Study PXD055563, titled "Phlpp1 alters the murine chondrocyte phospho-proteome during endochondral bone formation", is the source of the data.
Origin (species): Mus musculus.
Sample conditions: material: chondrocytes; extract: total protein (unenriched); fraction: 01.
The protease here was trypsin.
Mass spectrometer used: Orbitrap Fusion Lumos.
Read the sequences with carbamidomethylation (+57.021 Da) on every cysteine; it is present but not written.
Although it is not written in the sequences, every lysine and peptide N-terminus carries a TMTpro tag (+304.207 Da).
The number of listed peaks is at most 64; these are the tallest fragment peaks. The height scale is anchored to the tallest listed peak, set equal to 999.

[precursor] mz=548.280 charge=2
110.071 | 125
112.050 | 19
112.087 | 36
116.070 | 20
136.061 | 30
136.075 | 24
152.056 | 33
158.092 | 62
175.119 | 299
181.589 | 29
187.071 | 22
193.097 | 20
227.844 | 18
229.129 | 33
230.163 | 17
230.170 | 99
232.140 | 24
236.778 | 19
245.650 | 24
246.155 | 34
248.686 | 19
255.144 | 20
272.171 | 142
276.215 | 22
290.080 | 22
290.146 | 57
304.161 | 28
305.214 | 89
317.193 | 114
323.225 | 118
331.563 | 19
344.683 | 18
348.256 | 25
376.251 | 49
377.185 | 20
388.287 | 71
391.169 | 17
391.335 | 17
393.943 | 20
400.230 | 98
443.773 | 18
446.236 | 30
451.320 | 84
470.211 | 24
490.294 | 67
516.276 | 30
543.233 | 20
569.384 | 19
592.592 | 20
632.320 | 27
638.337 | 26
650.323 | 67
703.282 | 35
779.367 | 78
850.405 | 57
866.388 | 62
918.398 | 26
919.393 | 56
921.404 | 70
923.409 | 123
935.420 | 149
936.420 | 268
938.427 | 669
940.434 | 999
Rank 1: ANCEAAR (near certain)
PTMs: only the fixed ones; Formula: C37[13C]7H75N13[15N]2O15S; Calculated mass: 1094.5463 Da; Protein match: Vigilin (Hdlbp, Q8VDJ3); Position in protein: 634-640; Organism: Mus musculus; Measured neutral mass: 1094.545 Da; Order not fixed by the main ion series: none
Annotation: {"175.119": "y1", "317.193": "y3", "305.214": "tag ion", "779.367": "b4", "490.294": "b2", "650.323": "b3", "158.092": "y1-NH3", "850.405": "b5", "376.251": "b1", "112.087": "Imm-R-NH3", "703.282": "y6-NH3", "246.155": "y2", "229.129": "y2-NH3", "446.236": "y4", "348.256": "a1"}